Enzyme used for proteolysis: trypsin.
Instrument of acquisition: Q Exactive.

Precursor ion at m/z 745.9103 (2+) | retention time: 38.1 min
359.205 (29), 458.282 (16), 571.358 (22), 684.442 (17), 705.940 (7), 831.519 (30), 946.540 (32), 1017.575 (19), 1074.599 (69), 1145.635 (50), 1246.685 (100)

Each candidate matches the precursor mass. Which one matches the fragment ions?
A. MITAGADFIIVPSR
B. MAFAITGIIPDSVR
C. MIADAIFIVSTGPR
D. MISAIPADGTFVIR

Option A: MITAGADFIIVPSR. b and y ions matched: 9 for A, 0 for B, 1 for C and 1 for D.

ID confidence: firm, 99%
Assigned peaks: 359.21 is y3 | 571.36 is y5 | 684.44 is y6 | 831.52 is y7 | 946.54 is y8 | 1017.58 is y9 | 1074.60 is y10 | 1145.64 is y11 | 1246.69 is y12